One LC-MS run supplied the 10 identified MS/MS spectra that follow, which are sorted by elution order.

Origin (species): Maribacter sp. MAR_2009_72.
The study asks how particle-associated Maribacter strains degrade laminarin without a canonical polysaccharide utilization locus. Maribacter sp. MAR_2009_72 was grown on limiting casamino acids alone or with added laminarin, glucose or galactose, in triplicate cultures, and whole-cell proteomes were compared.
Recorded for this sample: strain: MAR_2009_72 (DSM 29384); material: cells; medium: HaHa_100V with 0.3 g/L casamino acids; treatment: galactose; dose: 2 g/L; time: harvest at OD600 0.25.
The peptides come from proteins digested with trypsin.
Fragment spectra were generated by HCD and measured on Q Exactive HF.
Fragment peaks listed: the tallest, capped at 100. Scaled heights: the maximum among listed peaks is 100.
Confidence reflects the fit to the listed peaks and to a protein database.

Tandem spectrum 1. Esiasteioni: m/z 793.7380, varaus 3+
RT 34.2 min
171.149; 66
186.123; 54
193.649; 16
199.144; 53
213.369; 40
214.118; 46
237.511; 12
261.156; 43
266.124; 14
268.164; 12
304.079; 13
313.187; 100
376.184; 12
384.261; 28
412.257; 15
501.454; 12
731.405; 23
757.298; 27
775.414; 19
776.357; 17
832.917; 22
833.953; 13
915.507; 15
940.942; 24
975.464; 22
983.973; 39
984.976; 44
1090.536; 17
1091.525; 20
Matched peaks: 261.156 y2 +NK; 376.184 y3 +D; 731.405 y6 +NLK; 832.917 y16 2+; 983.973 y19 2+ +SNT; 1090.536 y21 2+ +NV; 199.144 b2 +VV; 313.187 b3 +N; 412.257 b4 +V; 975.464 y19-NH3 2+; 171.149 a2; 384.261 a4; 186.123 VN-CO internal; 214.118 VN internal
Peptide candidates:
- VVNVSNTGGTTNATM[Oxidation]AINLKDNK picked at isotope +1 [90%]
Theoretical neutral mass: 2377.1907 Da

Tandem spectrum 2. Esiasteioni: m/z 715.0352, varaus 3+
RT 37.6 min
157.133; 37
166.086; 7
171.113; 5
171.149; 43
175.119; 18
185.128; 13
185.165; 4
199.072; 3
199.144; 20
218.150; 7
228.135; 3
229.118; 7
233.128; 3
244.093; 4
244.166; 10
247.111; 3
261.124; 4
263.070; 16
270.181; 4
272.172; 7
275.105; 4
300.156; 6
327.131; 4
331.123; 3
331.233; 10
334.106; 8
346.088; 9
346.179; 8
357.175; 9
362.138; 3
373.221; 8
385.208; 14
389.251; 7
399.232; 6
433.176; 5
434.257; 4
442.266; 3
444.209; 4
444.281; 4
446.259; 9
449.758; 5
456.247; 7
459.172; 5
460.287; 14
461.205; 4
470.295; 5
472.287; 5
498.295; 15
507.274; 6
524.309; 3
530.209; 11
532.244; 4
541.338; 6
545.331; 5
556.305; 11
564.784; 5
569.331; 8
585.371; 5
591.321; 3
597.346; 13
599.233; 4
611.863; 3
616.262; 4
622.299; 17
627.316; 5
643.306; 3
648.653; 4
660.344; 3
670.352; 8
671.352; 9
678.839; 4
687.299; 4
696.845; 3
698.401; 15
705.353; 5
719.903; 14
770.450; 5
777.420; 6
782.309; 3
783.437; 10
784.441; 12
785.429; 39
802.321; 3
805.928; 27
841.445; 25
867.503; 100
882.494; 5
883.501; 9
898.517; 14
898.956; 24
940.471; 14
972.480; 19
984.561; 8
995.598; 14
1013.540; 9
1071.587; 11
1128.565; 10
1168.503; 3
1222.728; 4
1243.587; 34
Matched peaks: 175.119 y1 +R; 272.172 y2 +P; 373.221 y3 +T; 472.287 y4 +V; 585.371 y5 +I; 770.450 y7 +GQ; 867.503 y8 +P; 434.257 y8 2+; 995.598 y9 +K; 1222.728 y11 +NL; 611.863 y11 2+; 719.903 y13 2+ +SE; 777.420 y14 2+ +D; 805.928 y15 2+ +G; 841.445 y16 2+ +A; 898.956 y17 2+ +D; 972.480 y18 2+ +M[Oxidation]; 648.653 y18 3+; 199.144 b2 +VV; 346.179 b3 +M[Oxidation]; 461.205 b4 +D; 532.244 b5 +A; 228.135 y4-NH3 2+; 171.149 a2; 244.093 DAG internal; 331.123 SEN internal; 334.106 M[Oxidation]DA internal; 357.175 ENL internal; 362.138 VM[Oxidation]D internal; 433.176 VM[Oxidation]DA internal; 442.266 QIVT internal; 444.209 SENL internal
Peptide candidates:
- VVM[Oxidation]DAGDSENLKPGQIVTPR picked at isotope +1 [99%]
Theoretical neutral mass: 2141.0787 Da

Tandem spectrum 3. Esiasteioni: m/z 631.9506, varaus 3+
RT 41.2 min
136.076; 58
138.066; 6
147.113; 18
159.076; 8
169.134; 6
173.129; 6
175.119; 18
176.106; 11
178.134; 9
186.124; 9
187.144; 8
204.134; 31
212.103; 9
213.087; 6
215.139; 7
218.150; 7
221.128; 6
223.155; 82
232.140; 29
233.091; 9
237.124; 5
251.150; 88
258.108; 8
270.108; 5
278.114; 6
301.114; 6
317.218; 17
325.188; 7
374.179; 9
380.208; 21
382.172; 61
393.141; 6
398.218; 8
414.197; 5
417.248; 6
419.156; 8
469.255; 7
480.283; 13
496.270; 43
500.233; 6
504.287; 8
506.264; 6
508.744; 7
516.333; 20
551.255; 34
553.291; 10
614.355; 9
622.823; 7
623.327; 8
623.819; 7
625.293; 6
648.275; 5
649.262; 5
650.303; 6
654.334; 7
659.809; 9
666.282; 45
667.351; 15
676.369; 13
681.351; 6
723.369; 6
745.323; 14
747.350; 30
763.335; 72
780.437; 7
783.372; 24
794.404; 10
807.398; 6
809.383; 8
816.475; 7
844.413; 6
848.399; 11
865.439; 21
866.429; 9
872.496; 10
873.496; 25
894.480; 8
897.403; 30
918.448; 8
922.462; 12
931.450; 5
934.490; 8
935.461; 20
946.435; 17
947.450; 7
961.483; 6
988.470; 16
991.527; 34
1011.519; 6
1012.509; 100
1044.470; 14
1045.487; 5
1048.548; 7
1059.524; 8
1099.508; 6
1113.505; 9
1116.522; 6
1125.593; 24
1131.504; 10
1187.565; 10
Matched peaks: 175.119 y1 +R; 232.140 y2 +G; 551.255 y5 +GFD; 666.282 y6 +N[Deamidated]; 763.335 y7 +P; 382.172 y7 2+; 159.076 b2 +AS; 625.293 b6; 897.403 b9 +SAN; 1044.470 b10 +F; 1131.504 b11 +S; 648.275 y6-H2O; 649.262 y6-NH3; 745.323 y7-H2O; 270.108 b3-H2O
Peptide candidates:
- ASELSHSANFSPN[Deamidated]GFDGR [99%]
Theoretical neutral mass: 1892.8289 Da
Precursor mass error: +0.6 ppm

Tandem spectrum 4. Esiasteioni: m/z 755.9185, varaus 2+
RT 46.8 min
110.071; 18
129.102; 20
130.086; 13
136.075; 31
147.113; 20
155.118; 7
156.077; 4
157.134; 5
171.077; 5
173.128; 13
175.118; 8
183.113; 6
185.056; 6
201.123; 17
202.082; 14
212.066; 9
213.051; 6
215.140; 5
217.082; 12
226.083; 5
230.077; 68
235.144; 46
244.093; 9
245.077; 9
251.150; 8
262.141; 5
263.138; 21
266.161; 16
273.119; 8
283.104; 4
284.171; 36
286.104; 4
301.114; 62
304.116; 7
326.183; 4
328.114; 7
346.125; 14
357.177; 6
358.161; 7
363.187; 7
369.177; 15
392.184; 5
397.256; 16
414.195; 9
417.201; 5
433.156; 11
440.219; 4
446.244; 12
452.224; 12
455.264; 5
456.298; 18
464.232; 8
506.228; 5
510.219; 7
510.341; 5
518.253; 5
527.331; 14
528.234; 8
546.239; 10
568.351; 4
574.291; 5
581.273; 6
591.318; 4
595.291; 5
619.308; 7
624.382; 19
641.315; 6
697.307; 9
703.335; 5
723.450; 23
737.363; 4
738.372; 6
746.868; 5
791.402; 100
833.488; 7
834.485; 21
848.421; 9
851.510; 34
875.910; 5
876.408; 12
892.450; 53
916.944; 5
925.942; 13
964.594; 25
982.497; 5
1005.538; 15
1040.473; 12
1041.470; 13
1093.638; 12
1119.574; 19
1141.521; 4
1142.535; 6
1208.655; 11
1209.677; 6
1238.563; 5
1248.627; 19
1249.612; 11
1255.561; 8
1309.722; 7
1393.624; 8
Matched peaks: 147.113 y1 +K; 284.171 y2 +H; 397.256 y3 +I; 510.341 y4 +I; 624.382 y5 +N; 723.450 y6 +V; 851.510 y7 +Q; 964.594 y8 +I; 1093.638 y9 +E; 1208.655 y10 +D; 1309.722 y11 +T; 201.123 b2 +LS; 417.201 b4 +TD; 546.239 b5 +E; 129.102 y1-H2O; 130.086 y1-NH3; 266.161 y2-H2O; 834.485 y7-NH3; 183.113 b2-H2O; 528.234 b5-H2O; 641.315 b6-H2O; 173.128 a2; 286.104 STD-H2O internal; 304.116 STD internal; 328.114 TDE-H2O internal; 346.125 TDE internal; 358.161 DEI internal; 433.156 STDE internal; 455.264 IQVN internal; 110.071 H immonium
Peptide candidates:
- LSTDEIQVNIIHK picked at isotope +1 [99%]
Theoretical neutral mass: 1508.8199 Da

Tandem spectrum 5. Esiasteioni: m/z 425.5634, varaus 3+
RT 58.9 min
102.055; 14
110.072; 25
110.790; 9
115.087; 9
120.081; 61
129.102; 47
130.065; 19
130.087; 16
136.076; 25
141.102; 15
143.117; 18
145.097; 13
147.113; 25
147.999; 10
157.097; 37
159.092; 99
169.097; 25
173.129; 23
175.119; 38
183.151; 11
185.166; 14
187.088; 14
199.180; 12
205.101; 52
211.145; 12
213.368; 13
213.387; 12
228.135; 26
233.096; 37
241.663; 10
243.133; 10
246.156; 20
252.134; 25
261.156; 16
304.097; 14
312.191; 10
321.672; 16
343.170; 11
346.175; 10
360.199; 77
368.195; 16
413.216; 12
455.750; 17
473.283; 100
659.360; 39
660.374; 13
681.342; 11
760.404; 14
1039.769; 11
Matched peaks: 175.119 y1 +R; 246.156 y2 +A; 360.199 y3 +N; 473.283 y4 +L; 659.360 y5 +W; 760.404 y6 +T; 233.096 b2 +TM; 346.175 b3 +L; 343.170 y3-NH3; 321.672 y5-NH3 2+; 455.750 y8-H2O 2+; 205.101 a2; 141.102 PA-CO internal; 169.097 PA internal; 183.151 LP-CO internal; 211.145 LP internal; 228.135 LN internal; 159.092 W immonium
Peptide candidates:
- TMLPATWLNAR picked at isotope +1 [99%]
Theoretical neutral mass: 1272.6649 Da

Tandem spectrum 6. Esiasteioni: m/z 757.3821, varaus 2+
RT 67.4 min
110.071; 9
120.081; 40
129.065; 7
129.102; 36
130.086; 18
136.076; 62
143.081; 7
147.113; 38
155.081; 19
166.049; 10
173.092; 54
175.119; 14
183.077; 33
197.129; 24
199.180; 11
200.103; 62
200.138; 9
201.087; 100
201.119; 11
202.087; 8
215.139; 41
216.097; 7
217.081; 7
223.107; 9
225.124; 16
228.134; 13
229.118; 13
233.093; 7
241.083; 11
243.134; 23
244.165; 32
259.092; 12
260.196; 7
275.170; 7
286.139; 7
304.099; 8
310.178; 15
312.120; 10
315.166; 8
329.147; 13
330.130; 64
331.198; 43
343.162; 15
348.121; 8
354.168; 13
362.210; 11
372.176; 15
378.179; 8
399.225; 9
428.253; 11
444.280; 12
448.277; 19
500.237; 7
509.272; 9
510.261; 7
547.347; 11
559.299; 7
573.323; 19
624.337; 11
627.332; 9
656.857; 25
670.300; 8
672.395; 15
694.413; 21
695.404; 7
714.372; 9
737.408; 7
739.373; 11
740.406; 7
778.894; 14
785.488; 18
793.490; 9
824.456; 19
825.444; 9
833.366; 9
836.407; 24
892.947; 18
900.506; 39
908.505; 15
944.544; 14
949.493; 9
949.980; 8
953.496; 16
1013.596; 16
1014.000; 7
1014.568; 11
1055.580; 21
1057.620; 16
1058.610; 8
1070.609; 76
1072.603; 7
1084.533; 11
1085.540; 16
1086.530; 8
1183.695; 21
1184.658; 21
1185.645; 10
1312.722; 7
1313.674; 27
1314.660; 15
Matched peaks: 147.113 y1 +K; 260.196 y2 +L; 448.277 y4 +ST; 547.347 y5 +V; 694.413 y6 +F; 793.490 y7 +V; 908.505 y8 +D; 1055.580 y9 +F; 1313.674 y11 +EE; 200.103 b2 +AQ; 329.147 b3 +E; 129.102 y1-H2O; 130.086 y1-NH3; 183.077 b2-NH3; 312.120 b3-NH3; 120.081 F immonium
Peptide candidates:
- AQEEFDVFVSTLK picked at isotope +1 [98%]
Theoretical neutral mass: 1511.7508 Da

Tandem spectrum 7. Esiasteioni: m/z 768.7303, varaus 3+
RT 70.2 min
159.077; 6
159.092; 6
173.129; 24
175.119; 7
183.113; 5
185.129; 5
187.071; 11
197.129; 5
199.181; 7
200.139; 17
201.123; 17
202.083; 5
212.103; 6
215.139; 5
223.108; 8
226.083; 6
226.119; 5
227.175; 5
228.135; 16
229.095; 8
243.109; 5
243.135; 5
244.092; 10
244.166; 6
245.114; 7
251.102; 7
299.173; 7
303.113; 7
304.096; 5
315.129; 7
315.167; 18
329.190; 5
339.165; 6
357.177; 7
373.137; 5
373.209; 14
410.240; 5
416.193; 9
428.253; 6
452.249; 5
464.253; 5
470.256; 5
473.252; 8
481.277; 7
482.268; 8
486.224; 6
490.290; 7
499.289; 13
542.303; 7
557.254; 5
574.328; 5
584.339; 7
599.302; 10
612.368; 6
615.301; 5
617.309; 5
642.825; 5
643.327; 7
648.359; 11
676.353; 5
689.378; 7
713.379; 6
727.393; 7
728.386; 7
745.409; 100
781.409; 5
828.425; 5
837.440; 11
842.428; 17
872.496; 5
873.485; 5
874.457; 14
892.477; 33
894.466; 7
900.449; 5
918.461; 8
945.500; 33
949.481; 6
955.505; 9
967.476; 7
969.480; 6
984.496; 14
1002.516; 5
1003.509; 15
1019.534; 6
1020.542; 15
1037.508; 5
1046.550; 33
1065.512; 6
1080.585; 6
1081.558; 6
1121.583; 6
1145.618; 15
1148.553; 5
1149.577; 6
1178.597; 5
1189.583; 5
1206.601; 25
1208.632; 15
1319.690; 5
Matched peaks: 490.290 y4; 648.359 y6 +GT; 745.409 y7 +P; 373.209 y7 2+; 892.477 y8 +F; 1020.542 y9 +Q; 1149.577 y10 +E; 1206.601 y11 +G; 1319.690 y12 +I; 201.123 b2 +SL; 315.167 b3 +N; 428.253 b4 +L; 499.289 b5 +A; 612.368 b6 +I; 984.496 b9 +ENE; 727.393 y7-H2O; 728.386 y7-NH3; 874.457 y8-H2O; 1002.516 y9-H2O; 1003.509 y9-NH3; 1189.583 y11-NH3; 183.113 b2-H2O; 410.240 b4-H2O; 481.277 b5-H2O; 482.268 b5-NH3; 837.440 b8-H2O; 967.476 b9-NH3; 173.129 a2; 159.077 GT internal; 185.129 LA internal; 187.071 GE internal; 197.129 TL-H2O internal; 200.139 LN-CO internal; 215.139 TL internal; 226.083 EN-H2O internal; 228.135 LN internal; 243.135 IE internal; 244.092 EN internal; 299.173 NLA internal; 315.129 GEQ internal; 339.165 IEN-H2O internal; 357.177 IEN internal; 373.137 ENE internal; 599.302 PGTTLE internal
Peptide candidates:
- SLNLAIENEIGEQFPGTTLEK picked at isotope +1 [98%]
Theoretical neutral mass: 2302.1693 Da

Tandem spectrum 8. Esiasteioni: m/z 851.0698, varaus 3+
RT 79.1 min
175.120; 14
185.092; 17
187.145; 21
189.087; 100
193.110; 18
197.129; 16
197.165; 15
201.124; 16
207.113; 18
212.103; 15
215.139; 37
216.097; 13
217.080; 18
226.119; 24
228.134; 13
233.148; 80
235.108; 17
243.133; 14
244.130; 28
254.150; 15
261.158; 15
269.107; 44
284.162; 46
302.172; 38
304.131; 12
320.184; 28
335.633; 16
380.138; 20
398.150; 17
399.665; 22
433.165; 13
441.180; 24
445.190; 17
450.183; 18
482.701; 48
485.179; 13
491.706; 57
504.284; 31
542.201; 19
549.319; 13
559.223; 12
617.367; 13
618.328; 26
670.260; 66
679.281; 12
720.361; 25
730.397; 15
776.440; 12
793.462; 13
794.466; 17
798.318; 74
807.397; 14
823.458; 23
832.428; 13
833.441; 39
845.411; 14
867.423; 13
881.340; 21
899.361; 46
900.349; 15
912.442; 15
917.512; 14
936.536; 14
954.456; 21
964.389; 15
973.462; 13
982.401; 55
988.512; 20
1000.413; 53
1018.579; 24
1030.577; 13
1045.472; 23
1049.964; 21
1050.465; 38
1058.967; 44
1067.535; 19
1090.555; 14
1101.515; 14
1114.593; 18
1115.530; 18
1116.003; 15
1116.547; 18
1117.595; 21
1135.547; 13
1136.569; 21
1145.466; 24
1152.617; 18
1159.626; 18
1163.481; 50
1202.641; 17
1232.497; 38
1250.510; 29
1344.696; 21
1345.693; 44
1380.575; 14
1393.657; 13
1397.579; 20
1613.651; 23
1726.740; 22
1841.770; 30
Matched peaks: 233.148 y2 +TL; 320.184 y3 +S; 823.458 y7; 936.536 y8 +L; 1152.617 y10 +SE; 269.107 b2 +HM; 398.150 b3 +E; 485.179 b4 +S; 542.201 b5 +G; 670.260 b6 +Q; 335.633 b6 2+; 798.318 b7 +Q; 399.665 b7 2+; 899.361 b8 +T; 450.183 b8 2+; 1000.413 b9 +T; 1163.481 b10 +Y; 1250.510 b11 +S; 1397.579 b12 +F; 1613.651 b14 +SE; 1726.740 b15 +L; 1841.770 b16 +D; 1058.967 b18 2+ +KF; 215.139 y2-H2O; 302.172 y3-H2O; 867.423 y15-H2O 2+; 1067.535 y19-H2O 2+; 380.138 b3-H2O; 441.180 b8-H2O 2+; 982.401 b9-H2O; 491.706 b9-H2O 2+; 1145.466 b10-H2O; 1232.497 b11-H2O; 1049.964 b18-H2O 2+; 1050.465 b18-NH3 2+; 189.087 ST internal; 201.124 IS internal; 207.113 SF-CO internal; 217.080 ES internal; 235.108 SF internal; 243.133 EL internal; 244.130 DK internal; 261.158 FI internal; 445.190 SELD internal; 504.284 LDKF internal
Peptide candidates:
- HMESGQQTTYSFSELDKFISTL picked at isotope +2 [99%]
Theoretical neutral mass: 2548.1792 Da

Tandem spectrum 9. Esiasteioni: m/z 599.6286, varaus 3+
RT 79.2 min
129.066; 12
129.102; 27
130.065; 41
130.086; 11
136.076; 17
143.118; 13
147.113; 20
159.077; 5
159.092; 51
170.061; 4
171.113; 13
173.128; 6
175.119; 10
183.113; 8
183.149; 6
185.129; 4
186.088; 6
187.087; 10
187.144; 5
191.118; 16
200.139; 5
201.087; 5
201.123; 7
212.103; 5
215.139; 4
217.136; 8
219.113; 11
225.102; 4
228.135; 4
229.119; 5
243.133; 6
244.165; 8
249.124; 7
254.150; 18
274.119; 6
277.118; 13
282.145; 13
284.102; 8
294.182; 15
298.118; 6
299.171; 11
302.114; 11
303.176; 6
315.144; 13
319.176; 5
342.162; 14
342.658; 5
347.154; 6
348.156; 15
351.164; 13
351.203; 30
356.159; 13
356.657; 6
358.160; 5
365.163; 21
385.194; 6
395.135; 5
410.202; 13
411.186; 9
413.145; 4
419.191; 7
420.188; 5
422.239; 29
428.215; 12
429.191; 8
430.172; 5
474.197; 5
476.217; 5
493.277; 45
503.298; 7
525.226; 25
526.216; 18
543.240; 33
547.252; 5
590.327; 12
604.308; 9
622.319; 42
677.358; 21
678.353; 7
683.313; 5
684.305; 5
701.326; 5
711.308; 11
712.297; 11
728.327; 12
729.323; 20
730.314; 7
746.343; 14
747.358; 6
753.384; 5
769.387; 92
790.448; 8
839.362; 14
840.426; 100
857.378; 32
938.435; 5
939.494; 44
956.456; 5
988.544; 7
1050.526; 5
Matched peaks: 147.113 y1 +K; 294.182 y2 +F; 351.203 y3 +G; 422.239 y4 +A; 493.277 y5 +A; 622.319 y6 +E; 769.387 y7 +F; 385.194 y7 2+; 840.426 y8 +A; 939.494 y9 +V; 186.088 b2 +QG; 299.171 b3 +I; 428.215 b4 +E; 543.240 b5 +D; 729.323 b6 +W; 857.378 b7 +Q; 956.456 b8 +V; 129.102 y1-H2O; 130.086 y1-NH3; 604.308 y6-H2O; 1050.526 y10-NH3; 282.145 b3-NH3; 410.202 b4-H2O; 411.186 b4-NH3; 525.226 b5-H2O; 526.216 b5-NH3; 711.308 b6-H2O; 712.297 b6-NH3; 839.362 b7-H2O; 938.435 b8-H2O; 701.326 a6; 129.066 AG internal; 143.118 GI-CO internal; 171.113 GI internal; 191.118 AF-CO internal; 200.139 QV-CO internal; 201.087 EA internal; 215.139 IE-CO internal; 219.113 AF internal; 228.135 QV internal; 243.133 IE internal; 249.124 FE-CO internal; 274.119 DW-CO internal; 277.118 FE internal; 302.114 DW internal; 315.144 WQ internal; 348.156 AFE internal; 358.160 IED internal; 419.191 AFEA internal; 430.172 DWQ internal; 159.092 W immonium
Peptide candidates:
- QGIEDWQVAFEAAGFK picked at isotope +1 [99%]
Theoretical neutral mass: 1794.8577 Da

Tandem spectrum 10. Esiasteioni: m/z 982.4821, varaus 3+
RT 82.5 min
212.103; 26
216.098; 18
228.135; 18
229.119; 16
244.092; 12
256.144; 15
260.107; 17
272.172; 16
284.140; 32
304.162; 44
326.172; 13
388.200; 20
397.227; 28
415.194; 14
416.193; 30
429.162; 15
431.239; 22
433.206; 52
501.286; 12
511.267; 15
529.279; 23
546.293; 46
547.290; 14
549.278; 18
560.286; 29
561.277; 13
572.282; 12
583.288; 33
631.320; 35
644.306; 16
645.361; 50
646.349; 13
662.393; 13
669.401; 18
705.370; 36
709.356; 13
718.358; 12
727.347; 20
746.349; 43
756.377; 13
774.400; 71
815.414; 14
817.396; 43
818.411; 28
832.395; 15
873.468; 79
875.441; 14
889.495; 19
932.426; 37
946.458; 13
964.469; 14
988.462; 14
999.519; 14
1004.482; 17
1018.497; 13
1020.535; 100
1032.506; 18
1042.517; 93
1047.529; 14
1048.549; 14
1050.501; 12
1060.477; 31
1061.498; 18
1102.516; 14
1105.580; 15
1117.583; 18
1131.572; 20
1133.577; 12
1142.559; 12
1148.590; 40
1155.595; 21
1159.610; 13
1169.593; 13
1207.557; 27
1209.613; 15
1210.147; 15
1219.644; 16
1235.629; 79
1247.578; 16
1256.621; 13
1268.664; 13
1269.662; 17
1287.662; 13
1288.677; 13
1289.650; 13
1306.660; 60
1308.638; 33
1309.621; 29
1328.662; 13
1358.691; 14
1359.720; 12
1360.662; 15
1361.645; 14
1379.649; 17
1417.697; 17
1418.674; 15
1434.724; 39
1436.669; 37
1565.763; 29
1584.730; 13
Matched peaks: 304.162 y2 +ER; 433.206 y3 +E; 546.293 y4 +I; 645.361 y5 +V; 774.400 y6 +E; 873.468 y7 +V; 1020.535 y8 +F; 1148.590 y9 +Q; 1235.629 y10 +S; 1306.660 y11 +A; 1434.724 y12 +Q; 1565.763 y13 +M; 416.193 b4; 529.279 b5 +L; 644.306 b6 +D; 1050.501 b10; 415.194 y3-H2O; 1131.572 y9-NH3; 1289.650 y11-NH3; 1417.697 y12-NH3; 709.356 y12-NH3 2+; 212.103 b3-H2O; 511.267 b5-H2O; 727.347 b7-H2O; 1247.578 b12-H2O; 1360.662 b13-H2O; 1361.645 b13-NH3; 388.200 a4; 501.286 a5; 216.098 QS internal; 229.119 LD internal; 260.107 MQ internal
Peptide candidates:
- GTAWLDTGTFQSLMQASQFVEVIEER picked at isotope +2 [98%]
Theoretical neutral mass: 2942.4120 Da